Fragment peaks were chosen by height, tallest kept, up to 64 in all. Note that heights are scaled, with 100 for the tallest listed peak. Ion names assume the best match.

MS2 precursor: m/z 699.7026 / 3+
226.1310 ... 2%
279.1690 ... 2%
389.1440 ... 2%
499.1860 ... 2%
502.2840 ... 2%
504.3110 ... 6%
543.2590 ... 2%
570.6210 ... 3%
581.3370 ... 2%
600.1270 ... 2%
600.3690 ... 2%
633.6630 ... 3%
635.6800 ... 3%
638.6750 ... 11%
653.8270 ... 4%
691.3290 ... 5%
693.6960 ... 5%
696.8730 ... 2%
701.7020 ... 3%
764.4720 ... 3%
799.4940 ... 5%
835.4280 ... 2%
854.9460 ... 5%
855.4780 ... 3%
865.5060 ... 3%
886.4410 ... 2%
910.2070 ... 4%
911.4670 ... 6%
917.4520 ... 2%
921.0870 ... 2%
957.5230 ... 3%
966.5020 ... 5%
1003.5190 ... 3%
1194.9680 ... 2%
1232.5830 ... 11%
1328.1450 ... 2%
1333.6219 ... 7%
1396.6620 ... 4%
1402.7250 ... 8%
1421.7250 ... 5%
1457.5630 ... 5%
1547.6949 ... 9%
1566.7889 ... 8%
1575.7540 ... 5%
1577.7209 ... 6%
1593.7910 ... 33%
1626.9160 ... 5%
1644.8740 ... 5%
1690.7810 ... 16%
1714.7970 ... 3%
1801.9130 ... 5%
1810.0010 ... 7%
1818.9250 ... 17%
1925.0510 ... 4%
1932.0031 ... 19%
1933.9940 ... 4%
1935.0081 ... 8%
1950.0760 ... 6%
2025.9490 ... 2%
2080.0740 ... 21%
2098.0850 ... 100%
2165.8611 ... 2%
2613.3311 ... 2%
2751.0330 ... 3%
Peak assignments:
* 279.1690 = y(2)
* 504.3110 = y(4)
* 764.4720 = y(6)
* 865.5060 = y(7)
* 1810.0010 = y(15)
* 389.1440 = b(3)
* 1232.5830 = b(10)
* 1333.6219 = b(11)
* 1593.7910 = b(13)
* 1818.9250 = b(15)
* 1932.0031 = b(16)
* 966.5020 = b(16) 2+
* 600.3690 = y(5)-NH3
* 1575.7540 = b(13)-H2O
* 1801.9130 = b(15)-NH3
* 957.5230 = b(16)-H2O 2+
* 693.6960 = precursor-H2O 3+
Matches:
#1 (ac)-MNTSFTRKSHTFLPKLF, highly likely, 90%
Molecular formula: C97H149N25O25S
Monoisotopic mass: 2096.0877 Da
Precursor error: -0.8 ppm
Matched intensity: 30%
Cleavages seen: 7 of 16
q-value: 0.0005
From protein: 2',3'-cyclic-nucleotide 3'-phosphodiesterase (Cnp, P16330)
Neutral mass: 2096.086 Da
Order not shown by the fragments: M1-N2, S4-H10, F12-L13, P14-K15

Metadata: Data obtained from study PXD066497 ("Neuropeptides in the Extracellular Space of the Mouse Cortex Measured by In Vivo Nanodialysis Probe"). The analysed material came from Mus musculus. Prep note: protease digestion skipped. The mass spectrometer was timsTOF Pro.